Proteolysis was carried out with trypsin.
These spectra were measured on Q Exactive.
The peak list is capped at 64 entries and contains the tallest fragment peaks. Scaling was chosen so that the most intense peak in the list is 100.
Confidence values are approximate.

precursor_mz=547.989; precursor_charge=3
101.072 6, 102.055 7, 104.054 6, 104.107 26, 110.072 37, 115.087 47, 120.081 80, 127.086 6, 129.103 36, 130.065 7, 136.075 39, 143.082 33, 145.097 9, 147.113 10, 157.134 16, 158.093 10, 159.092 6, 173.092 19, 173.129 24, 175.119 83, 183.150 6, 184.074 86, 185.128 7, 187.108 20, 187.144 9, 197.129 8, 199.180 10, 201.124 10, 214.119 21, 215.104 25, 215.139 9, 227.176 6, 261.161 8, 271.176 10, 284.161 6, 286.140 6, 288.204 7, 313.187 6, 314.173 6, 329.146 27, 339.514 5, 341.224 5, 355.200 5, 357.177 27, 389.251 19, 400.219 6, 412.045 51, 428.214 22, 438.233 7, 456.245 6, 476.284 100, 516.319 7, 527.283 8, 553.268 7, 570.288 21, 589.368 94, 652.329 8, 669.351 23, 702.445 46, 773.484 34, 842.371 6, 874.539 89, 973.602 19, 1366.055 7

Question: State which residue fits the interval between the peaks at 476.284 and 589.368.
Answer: It works out to 113.084, which fits leucine or isoleucine (L/I) (residue mass 113.084).

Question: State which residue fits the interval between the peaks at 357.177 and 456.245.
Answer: Taking the difference yields 99.068, in agreement with valine (V), residue mass 99.068.

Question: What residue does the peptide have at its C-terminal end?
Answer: It is arginine (R).

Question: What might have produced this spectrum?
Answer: AAVDVNVVTALLSTLR
Certainty: 0.99

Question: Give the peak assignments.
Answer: 175.119 [y1 +R]; 288.204 [y2 +L]; 389.251 [y3 +T]; 476.284 [y4 +S]; 589.368 [y5 +L]; 702.445 [y6 +L]; 773.484 [y7 +A]; 874.539 [y8 +T]; 973.602 [y9 +V]; 143.082 [b2 +AA]; 357.177 [b4 +VD]; 456.245 [b5 +V]; 570.288 [b6 +N]; 669.351 [b7 +V]; 158.093 [y1-17]; 271.176 [y2-17]; 438.233 [b5-18]; 553.268 [b6-17]; 652.329 [b7-17]; 115.087 [a2]; 145.097 [int(TA-28)]; 157.134 [int(AL-28)]; 173.092 [int(TA)]; 173.129 [int(VT-28)]; 185.128 [int(AL)]; 187.108 [int(VD-28)]; 187.144 [int(TL-28)]; 197.129 [int(TL-18)]; 199.180 [int(LL-28)]; 201.124 [int(VT)]; 214.119 [int(VN)]; 215.104 [int(VD)]; 215.139 [int(TL)]; 227.176 [int(LL)]; 286.140 [int(AVD)]; 313.187 [int(VNV)]; 314.173 [int(VDV)]; 329.146 [int(DVN)]; 428.214 [int(VDVN)]

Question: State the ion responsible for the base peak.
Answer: What appears at m/z 476.284 is y4, namely the last 4 residues (STLR), charge 1+.

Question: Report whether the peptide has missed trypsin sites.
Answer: Missed cleavages: none.